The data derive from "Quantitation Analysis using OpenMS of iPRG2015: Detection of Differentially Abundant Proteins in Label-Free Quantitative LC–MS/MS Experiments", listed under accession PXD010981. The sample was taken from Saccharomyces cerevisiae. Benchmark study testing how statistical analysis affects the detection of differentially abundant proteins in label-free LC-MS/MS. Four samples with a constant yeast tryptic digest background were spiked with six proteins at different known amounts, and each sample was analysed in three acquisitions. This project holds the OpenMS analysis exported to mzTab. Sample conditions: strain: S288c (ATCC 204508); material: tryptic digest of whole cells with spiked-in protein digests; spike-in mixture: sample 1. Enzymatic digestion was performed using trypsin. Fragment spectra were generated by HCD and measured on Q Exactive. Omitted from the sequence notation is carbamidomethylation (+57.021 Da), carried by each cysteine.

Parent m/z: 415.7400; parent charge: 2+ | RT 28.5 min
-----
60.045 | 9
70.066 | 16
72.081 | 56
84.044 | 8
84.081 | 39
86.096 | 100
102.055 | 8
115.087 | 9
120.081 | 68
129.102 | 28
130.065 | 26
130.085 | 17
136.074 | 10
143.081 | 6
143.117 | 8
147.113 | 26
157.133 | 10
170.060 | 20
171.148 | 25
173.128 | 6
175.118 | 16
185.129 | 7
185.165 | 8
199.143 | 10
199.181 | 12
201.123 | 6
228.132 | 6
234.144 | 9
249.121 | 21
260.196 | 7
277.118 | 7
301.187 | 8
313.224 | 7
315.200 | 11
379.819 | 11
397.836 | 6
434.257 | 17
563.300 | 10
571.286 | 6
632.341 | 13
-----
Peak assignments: imm V (72.081), imm Q-NH3 (84.044), imm L/I (86.096), a2 (171.148), y1 (175.118), b2 (199.143), y5 (632.341)
Putative IDs:
- VVLDQTR (35%)